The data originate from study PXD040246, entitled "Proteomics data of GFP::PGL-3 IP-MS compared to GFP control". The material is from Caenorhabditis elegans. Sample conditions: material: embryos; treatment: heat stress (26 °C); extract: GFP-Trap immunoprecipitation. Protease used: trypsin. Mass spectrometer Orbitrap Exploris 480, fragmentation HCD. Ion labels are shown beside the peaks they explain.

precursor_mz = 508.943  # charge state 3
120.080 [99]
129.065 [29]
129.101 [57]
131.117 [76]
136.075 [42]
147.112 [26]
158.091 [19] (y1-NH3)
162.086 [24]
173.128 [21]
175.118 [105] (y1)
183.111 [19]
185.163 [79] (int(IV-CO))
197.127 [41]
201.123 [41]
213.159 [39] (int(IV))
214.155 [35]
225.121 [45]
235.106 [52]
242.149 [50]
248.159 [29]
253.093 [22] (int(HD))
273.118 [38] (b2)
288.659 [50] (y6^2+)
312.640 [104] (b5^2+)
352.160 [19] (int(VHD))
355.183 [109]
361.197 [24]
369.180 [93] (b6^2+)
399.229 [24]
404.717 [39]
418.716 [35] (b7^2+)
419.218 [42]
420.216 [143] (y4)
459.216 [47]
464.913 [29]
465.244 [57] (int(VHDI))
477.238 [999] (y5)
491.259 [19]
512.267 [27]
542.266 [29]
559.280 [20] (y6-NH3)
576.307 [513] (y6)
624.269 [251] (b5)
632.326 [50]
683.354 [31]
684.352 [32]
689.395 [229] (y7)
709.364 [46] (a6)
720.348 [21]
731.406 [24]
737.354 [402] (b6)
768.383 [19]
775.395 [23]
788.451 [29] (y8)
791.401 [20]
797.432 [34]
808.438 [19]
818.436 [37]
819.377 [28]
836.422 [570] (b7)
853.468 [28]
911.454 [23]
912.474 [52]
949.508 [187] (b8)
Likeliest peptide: (+57.02)-SQVHDIVLVGGSTR
Confidence: moderate, 65%
Next best: none of these (very low, 35%)
Measured neutral mass: 1523.807 Da